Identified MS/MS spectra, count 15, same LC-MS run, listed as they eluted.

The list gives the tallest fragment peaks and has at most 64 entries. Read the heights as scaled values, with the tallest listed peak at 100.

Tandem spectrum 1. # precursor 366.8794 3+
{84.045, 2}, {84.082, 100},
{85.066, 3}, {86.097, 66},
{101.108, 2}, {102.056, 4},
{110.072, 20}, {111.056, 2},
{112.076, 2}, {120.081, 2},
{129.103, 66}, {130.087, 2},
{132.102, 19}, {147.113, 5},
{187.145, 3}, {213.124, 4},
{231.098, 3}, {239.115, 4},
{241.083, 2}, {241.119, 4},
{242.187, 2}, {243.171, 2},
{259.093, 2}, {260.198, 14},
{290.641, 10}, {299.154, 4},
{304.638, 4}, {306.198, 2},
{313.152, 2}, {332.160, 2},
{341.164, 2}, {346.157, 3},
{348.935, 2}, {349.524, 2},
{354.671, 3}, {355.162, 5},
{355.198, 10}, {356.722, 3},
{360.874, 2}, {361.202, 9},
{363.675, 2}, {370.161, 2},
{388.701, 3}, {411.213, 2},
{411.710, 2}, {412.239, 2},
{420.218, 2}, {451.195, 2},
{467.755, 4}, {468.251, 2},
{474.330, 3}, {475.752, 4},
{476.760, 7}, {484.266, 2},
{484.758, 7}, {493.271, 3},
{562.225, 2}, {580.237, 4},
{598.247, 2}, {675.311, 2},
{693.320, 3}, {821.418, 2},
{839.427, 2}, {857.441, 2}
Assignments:
84.045 imm. E-H2O
84.082 imm. K-NH3
86.097 imm. L/I
101.108 a1
102.056 imm. E
110.072 imm. H
132.102 y1
187.145 y3++
231.098 internal-ET
239.115 internal-TH
241.083 internal-EE-H2O
241.119 b2-NH3
242.187 y2-H2O
243.171 y2-NH3
259.093 internal-EE
260.198 y2
304.638 b5-NH3++
306.198 y5++
313.152 b5++
354.671 b6-H2O++
355.162 b6-NH3++
356.722 y6++
360.874 precursor-H2O+++
361.202 precursor-NH3+++
363.675 b6++
370.161 b3-NH3
411.213 b7-H2O++
412.239 y7-H2O++
420.218 b7++
474.330 y4
475.752 b8-NH3++
476.760 y8-H2O++
484.266 b8++
821.418 b7-H2O
839.427 b7
Likeliest peptide: KEETHTIKL
Estimated confidence: 99%
Formula: C48H83N13O16
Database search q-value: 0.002
Organism: Homo sapiens

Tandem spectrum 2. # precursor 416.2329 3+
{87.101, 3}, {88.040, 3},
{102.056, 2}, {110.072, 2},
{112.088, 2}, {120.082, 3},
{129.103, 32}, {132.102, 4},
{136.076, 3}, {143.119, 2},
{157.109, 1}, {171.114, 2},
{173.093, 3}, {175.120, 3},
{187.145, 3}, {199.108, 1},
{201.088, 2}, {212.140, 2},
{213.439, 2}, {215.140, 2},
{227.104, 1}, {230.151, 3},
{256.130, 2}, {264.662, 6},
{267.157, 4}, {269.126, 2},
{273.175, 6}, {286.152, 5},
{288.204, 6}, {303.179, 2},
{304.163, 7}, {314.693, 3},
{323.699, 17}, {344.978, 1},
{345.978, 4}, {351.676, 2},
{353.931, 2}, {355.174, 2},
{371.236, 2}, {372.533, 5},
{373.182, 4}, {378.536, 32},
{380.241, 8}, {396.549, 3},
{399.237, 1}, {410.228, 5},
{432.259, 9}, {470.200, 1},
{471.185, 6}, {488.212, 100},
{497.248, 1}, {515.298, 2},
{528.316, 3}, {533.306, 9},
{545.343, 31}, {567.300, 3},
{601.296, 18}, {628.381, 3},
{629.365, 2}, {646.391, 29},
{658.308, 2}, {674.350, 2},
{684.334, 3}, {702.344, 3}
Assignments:
88.040 imm. D
102.056 imm. E
112.088 imm. R-NH3
132.102 y1
187.145 internal-IT-CO
212.140 internal-TK-H2O
215.140 internal-IT
230.151 internal-TK
264.662 y4-NH3++
269.126 b2-NH3
273.175 y4++
286.152 b2
288.204 y2
314.693 y5-H2O++
323.699 y5++
351.676 b6++
355.174 b3-H2O
371.236 y6-H2O++
373.182 b3
380.241 y6++
399.237 y3-H2O
410.228 precursor-H2O+++
470.200 b4-H2O
471.185 b4-NH3
488.212 b4
515.298 internal-TKER
528.316 y4-NH3
545.343 y4
601.296 b5
628.381 y5-H2O
629.365 y5-NH3
646.391 y5
674.350 a6
684.334 b6-H2O
702.344 b6
Likeliest peptide: RESDITKERI
Estimated confidence: 99%
Formula: C51H91N17O19
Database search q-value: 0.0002
Organism: Homo sapiens

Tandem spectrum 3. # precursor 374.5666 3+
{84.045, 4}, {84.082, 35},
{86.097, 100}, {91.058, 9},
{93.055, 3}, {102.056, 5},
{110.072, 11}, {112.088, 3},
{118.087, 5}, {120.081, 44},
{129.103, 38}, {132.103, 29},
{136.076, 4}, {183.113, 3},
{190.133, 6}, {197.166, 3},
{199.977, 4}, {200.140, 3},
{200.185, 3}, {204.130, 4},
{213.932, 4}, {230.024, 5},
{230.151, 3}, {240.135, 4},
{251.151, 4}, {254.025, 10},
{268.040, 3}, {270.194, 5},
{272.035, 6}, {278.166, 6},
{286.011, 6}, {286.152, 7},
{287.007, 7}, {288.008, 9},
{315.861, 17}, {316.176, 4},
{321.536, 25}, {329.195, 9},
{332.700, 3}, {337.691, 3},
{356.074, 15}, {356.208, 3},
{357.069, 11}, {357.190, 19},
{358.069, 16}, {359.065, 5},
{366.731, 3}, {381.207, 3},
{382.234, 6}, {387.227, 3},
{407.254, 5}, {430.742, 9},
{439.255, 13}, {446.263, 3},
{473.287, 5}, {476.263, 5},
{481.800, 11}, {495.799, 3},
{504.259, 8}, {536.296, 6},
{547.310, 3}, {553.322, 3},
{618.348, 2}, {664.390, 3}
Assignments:
84.045 imm. E-H2O
84.082 imm. K-NH3
86.097 imm. L/I
102.056 imm. E
110.072 imm. H
112.088 imm. R-NH3
132.103 y1
204.130 b3++
270.194 b2
332.700 b5++
382.234 b6++
407.254 b3
430.742 b7-NH3++
439.255 b7++
495.799 b8++
536.296 b4
664.390 b5
Likeliest peptide: RLHEKVNII
Estimated confidence: 99%
Formula: C50H88N16O13
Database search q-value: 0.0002
Organism: Homo sapiens

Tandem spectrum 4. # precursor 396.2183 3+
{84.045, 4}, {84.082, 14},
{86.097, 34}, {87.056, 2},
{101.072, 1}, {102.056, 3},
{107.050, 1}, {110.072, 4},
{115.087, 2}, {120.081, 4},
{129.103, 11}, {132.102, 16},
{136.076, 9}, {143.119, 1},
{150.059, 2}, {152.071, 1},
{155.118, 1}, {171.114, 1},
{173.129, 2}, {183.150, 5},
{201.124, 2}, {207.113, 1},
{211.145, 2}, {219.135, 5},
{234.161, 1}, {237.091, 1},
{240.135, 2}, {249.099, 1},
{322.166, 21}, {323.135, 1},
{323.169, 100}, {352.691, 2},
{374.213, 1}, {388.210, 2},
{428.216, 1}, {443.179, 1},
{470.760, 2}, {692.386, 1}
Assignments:
84.045 imm. E-H2O
84.082 imm. K-NH3
86.097 imm. L/I
87.056 imm. N
102.056 imm. E
132.102 y1
201.124 y2-H2O
219.135 y2
240.135 b2-H2O
428.216 b7++
Likeliest peptide: KEEKNEPLSL
Estimated confidence: 90%
Formula: C51H87N13O19
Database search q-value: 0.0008
Organism: Homo sapiens

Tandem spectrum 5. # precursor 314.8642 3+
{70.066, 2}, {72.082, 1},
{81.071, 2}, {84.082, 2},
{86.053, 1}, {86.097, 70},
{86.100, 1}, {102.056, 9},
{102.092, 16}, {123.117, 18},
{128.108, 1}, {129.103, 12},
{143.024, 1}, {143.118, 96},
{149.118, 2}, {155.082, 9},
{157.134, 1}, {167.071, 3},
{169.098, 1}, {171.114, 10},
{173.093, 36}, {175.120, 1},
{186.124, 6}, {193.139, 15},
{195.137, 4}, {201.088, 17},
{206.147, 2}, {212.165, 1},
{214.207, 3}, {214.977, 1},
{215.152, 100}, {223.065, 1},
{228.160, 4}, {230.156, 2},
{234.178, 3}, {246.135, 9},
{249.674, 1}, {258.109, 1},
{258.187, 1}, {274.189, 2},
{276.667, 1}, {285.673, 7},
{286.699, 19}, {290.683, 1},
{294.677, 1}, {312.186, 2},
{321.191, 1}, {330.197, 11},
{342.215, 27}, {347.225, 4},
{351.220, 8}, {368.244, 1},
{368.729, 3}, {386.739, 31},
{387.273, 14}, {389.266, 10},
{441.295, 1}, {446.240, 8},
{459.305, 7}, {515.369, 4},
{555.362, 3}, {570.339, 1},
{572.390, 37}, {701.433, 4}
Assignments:
72.082 imm. V
84.082 imm. K-NH3
86.097 imm. L/I
102.056 imm. E
143.118 a2
171.114 b2
173.093 internal-AE-CO
186.124 internal-GK
201.088 internal-AE
249.674 y4-NH3++
258.109 internal-AEG
258.187 y4++
286.699 y5++
342.215 y6-H2O++
351.220 y6++
386.739 y7++
387.273 y3
441.295 internal-GKVR
515.369 y4
555.362 y5-NH3
572.390 y5
701.433 y6
Likeliest peptide: GLAEGKVRL
Estimated confidence: 99%
Formula: C41H75N13O12
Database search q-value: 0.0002
Organism: Homo sapiens

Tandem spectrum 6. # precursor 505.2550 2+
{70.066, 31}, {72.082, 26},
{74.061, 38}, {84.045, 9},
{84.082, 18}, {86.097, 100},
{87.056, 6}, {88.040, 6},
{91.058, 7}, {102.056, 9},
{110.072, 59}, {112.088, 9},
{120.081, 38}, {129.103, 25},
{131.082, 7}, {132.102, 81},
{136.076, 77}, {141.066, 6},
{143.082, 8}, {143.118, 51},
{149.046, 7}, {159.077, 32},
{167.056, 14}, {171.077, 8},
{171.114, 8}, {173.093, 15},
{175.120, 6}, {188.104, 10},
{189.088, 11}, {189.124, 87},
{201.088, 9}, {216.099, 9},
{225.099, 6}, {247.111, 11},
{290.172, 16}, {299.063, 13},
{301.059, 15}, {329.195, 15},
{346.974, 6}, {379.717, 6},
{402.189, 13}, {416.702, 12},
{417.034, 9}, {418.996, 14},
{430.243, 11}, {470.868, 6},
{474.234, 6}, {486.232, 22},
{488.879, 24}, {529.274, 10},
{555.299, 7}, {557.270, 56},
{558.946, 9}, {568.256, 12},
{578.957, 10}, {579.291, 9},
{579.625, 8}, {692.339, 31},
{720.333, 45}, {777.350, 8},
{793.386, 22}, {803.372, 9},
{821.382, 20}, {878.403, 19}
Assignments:
74.061 imm. T
84.045 imm. E-H2O
86.097 imm. L/I
102.056 imm. E
112.088 imm. R-NH3
131.082 internal-TG-CO
132.102 y1
136.076 imm. Y
141.066 internal-TG-H2O
159.077 internal-TG
171.114 y2-H2O
173.093 internal-EA-CO
189.124 y2
201.088 internal-EA
290.172 y3
329.195 a3
402.189 b7-H2O++
486.232 b4
529.274 a5
557.270 b5
692.339 a6
720.333 b6
793.386 a7
803.372 b7-H2O
821.382 b7
878.403 b8
Likeliest peptide: REAEAYTGL
Estimated confidence: 99%
Formula: C43H68N12O16
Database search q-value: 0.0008
Organism: Homo sapiens

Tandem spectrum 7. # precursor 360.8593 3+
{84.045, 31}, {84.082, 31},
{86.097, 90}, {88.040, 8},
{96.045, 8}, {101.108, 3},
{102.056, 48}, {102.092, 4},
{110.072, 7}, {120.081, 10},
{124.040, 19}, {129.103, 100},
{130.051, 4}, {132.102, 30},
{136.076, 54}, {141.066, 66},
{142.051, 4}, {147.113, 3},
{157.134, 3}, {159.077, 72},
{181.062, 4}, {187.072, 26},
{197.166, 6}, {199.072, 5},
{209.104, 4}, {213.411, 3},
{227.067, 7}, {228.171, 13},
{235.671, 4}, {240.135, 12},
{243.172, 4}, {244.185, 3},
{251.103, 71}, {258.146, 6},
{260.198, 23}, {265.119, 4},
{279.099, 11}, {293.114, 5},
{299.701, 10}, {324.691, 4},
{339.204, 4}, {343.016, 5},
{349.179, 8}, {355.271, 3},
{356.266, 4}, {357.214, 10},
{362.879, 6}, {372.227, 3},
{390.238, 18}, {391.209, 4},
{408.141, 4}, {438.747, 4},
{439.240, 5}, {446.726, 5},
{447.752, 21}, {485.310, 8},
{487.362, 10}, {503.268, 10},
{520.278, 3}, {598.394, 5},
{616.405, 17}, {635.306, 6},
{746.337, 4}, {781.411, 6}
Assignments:
84.045 imm. E-H2O
84.082 imm. K-NH3
86.097 imm. L/I
88.040 imm. D
101.108 imm. K
102.056 imm. E
132.102 y1
136.076 imm. Y
159.077 a2
187.072 b2
228.171 internal-KV
235.671 y4-NH3++
240.135 internal-EK-H2O
243.172 y2-NH3
244.185 y4++
251.103 internal-DY-CO
258.146 internal-EK
260.198 y2
265.119 internal-YE-CO
279.099 internal-DY
293.114 internal-YE
299.701 y5-H2O++
339.204 internal-EKV-H2O
356.266 internal-KVK
357.214 internal-EKV
390.238 y6++
408.141 internal-EDY
438.747 y7-H2O++
439.240 y7-NH3++
447.752 y7++
485.310 internal-EKVK
487.362 y4
503.268 y8-H2O++
520.278 internal-YEKV
598.394 y5-H2O
616.405 y5
Likeliest peptide: GEDYEKVKL
Estimated confidence: 99%
Formula: C48H77N11O17
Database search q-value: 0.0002
Organism: Homo sapiens

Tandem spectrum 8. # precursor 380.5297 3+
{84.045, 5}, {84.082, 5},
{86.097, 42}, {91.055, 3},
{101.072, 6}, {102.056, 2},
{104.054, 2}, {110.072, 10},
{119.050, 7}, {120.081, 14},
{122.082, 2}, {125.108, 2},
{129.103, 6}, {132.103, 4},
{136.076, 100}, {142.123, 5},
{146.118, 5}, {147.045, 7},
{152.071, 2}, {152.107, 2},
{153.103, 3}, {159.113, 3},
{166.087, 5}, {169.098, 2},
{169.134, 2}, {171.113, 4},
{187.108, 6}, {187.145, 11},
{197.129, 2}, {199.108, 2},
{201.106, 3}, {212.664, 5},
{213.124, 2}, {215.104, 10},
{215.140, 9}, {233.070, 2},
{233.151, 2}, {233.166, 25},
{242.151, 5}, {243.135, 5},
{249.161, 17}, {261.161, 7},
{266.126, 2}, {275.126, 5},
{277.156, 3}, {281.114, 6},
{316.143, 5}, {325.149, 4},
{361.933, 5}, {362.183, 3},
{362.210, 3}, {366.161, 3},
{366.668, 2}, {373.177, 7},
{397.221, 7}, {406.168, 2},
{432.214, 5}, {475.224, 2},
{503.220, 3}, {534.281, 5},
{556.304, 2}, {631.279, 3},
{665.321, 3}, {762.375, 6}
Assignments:
84.045 imm. Q-NH3
86.097 imm. L/I
101.072 imm. Q
104.054 imm. M
110.072 imm. H
132.103 y1
136.076 imm. Y
171.113 internal-TP-CO
187.145 internal-LT-CO
197.129 internal-LT-H2O
199.108 internal-TP
215.140 internal-LT
242.151 y2-H2O
243.135 y2-NH3
249.161 a2
266.126 internal-HQ
275.126 internal-HH
277.156 b2
366.161 internal-PMH
373.177 y6-NH3++
397.221 y3
406.168 internal-MHH
432.214 y7++
503.220 internal-PMHH
534.281 y4
631.279 internal-PMHHQ
665.321 y5
762.375 y6
Likeliest peptide: YLTPMHHQL
Estimated confidence: 99%
Formula: C52H78N14O13S
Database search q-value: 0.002
Organism: Homo sapiens

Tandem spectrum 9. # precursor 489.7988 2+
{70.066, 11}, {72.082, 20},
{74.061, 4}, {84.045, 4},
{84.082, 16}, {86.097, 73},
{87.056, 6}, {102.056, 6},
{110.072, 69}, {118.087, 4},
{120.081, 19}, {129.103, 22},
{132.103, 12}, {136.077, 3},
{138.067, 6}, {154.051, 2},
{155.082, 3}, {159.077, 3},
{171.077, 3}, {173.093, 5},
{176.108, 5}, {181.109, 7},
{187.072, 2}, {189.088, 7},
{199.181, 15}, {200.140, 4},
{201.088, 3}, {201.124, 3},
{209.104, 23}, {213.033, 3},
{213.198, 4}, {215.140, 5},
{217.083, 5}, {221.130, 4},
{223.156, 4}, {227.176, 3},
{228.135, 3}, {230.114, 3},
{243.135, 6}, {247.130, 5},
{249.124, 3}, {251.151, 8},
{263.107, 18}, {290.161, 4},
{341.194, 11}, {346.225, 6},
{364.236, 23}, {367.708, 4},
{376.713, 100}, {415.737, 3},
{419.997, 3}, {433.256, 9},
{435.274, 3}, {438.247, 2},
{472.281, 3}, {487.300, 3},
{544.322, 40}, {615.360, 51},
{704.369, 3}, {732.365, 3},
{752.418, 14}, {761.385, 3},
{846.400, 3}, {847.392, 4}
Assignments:
86.097 imm. L/I
110.072 imm. H
181.109 internal-HA-CO
199.181 a2
209.104 internal-HA
223.156 internal-LH-CO
227.176 b2
228.135 internal-GGL
251.151 internal-LH
346.225 b3-H2O
364.236 b3
376.713 y8++
433.256 y9++
435.274 b4
487.300 y5
544.322 y6
615.360 y7
752.418 y8
Likeliest peptide: LLHAGGLARA
Estimated confidence: 98%
Formula: C43H75N15O11
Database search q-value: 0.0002
Organism: Homo sapiens

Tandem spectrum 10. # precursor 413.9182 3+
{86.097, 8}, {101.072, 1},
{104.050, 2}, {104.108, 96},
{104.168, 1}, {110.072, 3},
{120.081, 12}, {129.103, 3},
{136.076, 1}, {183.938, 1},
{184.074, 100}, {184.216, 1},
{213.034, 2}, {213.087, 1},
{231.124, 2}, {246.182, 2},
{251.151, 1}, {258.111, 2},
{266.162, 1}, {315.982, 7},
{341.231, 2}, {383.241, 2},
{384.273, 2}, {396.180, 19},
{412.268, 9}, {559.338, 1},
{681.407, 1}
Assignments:
86.097 imm. L/I
101.072 imm. Q
110.072 imm. H
120.081 imm. F
246.182 y2
341.231 b3
383.241 y3
384.273 a4
412.268 b4
559.338 b5
681.407 y6
Likeliest peptide: RLAAFGQLHKV
Estimated confidence: 90%
Formula: C57H94N18O13
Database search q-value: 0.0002
Organism: Homo sapiens

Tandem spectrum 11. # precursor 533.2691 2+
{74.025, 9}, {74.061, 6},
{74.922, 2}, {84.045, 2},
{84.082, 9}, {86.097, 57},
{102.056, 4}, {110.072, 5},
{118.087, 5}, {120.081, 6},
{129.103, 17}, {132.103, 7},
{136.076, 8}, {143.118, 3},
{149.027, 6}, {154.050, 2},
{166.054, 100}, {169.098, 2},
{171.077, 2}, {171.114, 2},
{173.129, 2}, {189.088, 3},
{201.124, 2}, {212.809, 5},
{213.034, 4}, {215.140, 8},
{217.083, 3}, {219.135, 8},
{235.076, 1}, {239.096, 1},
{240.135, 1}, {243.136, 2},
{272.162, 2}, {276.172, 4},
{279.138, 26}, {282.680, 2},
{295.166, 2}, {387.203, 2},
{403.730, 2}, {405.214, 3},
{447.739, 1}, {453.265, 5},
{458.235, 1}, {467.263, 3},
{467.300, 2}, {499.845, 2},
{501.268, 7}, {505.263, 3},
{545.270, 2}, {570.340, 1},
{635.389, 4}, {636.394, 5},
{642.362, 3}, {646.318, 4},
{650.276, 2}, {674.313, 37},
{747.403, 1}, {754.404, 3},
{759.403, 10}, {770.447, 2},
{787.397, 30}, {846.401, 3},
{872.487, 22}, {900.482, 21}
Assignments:
74.061 imm. T
84.045 imm. E-H2O
86.097 imm. L/I
102.056 imm. E
166.054 y1
189.088 internal-SE-CO
215.140 y2-CH4SO
217.083 internal-SE
243.136 internal-EL
279.138 y2
387.203 b3
458.235 b4
501.268 precursor-CH4SO++
545.270 b5
646.318 a6
674.313 b6
759.403 a7
787.397 b7
872.487 a8
900.482 b8
Likeliest peptide: RETASELLM[Oxidation]
Estimated confidence: 99%
Formula: C43H76N12O17S
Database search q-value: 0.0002
Organism: Homo sapiens

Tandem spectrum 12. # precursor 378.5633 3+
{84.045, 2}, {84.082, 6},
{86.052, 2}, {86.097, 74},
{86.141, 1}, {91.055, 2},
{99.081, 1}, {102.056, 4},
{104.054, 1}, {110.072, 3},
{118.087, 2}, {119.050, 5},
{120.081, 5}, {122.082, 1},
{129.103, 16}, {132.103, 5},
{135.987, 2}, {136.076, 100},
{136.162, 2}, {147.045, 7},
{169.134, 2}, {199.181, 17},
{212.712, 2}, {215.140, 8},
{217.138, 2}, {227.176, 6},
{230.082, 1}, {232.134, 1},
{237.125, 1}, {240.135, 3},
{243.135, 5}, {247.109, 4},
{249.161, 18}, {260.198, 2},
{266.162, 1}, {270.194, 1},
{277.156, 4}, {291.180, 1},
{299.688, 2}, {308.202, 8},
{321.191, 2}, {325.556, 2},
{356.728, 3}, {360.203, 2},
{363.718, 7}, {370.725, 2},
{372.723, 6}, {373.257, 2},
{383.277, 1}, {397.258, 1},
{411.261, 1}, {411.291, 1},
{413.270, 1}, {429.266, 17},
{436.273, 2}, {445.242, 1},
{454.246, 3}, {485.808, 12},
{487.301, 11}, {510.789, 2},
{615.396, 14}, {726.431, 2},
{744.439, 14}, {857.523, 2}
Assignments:
84.045 imm. E-H2O
84.082 imm. K-NH3
86.097 imm. L/I
102.056 imm. E
118.087 y1
136.076 imm. Y
199.181 internal-LL-CO
215.140 internal-LE-CO
227.176 internal-LL
243.135 internal-LE
249.161 a2
277.156 b2
299.688 y5-NH3++
308.202 y5++
363.718 y6-H2O++
372.723 y6++
373.257 y3
429.266 y7++
485.808 y8++
487.301 y4
615.396 y5
726.431 y6-H2O
744.439 y6
857.523 y7
Likeliest peptide: YLLEKNRVV
Estimated confidence: 99%
Formula: C52H88N14O14
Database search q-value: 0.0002
Organism: Homo sapiens

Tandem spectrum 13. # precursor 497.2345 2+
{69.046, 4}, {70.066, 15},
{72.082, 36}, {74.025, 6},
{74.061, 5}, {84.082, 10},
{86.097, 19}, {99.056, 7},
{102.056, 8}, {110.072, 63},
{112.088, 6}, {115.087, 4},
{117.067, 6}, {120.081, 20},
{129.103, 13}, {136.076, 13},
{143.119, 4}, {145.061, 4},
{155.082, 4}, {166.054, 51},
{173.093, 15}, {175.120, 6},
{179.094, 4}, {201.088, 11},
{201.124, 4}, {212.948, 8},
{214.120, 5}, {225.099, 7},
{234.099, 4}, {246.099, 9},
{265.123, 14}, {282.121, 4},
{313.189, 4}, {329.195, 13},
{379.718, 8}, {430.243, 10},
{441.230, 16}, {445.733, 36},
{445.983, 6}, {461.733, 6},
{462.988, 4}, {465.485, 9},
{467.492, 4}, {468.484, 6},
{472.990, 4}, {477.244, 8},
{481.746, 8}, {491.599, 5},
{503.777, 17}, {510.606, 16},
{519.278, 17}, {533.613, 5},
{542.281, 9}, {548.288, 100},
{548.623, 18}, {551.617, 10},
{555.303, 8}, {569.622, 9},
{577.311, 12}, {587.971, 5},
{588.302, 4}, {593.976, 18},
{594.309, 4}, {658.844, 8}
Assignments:
72.082 imm. V
74.061 imm. T
102.056 imm. E
166.054 y1
173.093 a2
201.088 b2
201.124 y2-CH4SO
265.123 y2
577.311 y5
Likeliest peptide: AETDVNVVM[Oxidation]
Estimated confidence: 95%
Formula: C40H68N10O17S
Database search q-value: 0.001
Organism: Homo sapiens

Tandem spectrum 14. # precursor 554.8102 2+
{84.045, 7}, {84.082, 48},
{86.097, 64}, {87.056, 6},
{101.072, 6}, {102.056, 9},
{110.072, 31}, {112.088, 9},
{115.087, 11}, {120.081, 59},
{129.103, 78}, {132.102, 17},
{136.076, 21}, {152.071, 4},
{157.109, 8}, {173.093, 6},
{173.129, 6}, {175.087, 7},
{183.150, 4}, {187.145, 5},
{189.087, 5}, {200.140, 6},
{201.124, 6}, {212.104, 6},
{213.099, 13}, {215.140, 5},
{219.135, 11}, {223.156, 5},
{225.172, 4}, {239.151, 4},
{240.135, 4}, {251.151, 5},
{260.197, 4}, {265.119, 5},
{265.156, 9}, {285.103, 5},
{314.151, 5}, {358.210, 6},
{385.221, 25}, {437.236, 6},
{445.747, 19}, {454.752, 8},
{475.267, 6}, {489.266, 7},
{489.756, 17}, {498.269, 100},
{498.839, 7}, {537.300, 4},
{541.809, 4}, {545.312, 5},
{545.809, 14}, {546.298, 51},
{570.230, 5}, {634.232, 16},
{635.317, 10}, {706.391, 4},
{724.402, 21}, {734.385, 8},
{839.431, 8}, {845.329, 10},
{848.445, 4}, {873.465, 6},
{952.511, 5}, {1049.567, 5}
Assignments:
86.097 imm. L/I
112.088 imm. R-NH3
132.102 y1
136.076 imm. Y
201.124 y2-H2O
219.135 y2
358.210 y3-NH3
385.221 b3
437.236 b7-NH3++
445.747 b7++
489.266 b8++
545.809 precursor-H2O++
546.298 precursor-NH3++
635.317 b5
706.391 y6-H2O
724.402 y6
734.385 b6
839.431 y7
873.465 b7-NH3
952.511 y8
Likeliest peptide: RLDSYVRSL
Estimated confidence: 99%
Formula: C48H81N15O15
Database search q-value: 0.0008
Organism: Homo sapiens

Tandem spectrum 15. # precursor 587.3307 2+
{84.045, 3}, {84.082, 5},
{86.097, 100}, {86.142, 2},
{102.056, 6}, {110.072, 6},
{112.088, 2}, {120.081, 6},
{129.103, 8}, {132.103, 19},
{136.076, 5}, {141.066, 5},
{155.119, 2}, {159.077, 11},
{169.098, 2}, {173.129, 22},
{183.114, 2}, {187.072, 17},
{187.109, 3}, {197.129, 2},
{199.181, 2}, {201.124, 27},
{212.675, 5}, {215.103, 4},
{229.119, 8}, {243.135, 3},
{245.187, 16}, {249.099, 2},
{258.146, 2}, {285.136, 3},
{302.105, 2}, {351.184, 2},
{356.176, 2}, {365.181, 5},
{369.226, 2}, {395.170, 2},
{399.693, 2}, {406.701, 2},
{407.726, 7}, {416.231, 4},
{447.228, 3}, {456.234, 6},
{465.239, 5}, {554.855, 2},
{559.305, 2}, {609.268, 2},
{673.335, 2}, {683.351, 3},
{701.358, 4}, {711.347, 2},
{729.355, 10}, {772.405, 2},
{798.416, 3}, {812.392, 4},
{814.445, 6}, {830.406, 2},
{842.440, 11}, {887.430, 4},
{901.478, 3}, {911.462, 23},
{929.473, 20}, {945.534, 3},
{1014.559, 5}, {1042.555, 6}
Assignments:
84.045 imm. E-H2O
86.097 imm. L/I
102.056 imm. E
112.088 imm. R-NH3
132.103 y1
201.124 a2
229.119 b2
245.187 y2
356.176 b6-H2O++
365.181 b6++
456.234 b8-H2O++
465.239 b8++
701.358 a6
711.347 b6-H2O
729.355 b6
814.445 a7
842.440 b7
901.478 a8
911.462 b8-H2O
929.473 b8
945.534 y8
1014.559 a9
1042.555 b9
Likeliest peptide: VEERNTISLL
Estimated confidence: 99%
Formula: C50H88N14O18
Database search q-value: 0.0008
Organism: Homo sapiens

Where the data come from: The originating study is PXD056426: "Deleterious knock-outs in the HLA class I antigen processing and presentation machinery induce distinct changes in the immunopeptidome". Taxonomy: Homo sapiens. Recorded for this sample: strain: HAP1; material: cultured cells; extract: HLA class I immunopeptides (W6/32 immunoprecipitation). No protease step here; the peptides were measured undigested. Instrument used: Q Exactive HF. Fragmentation used: HCD.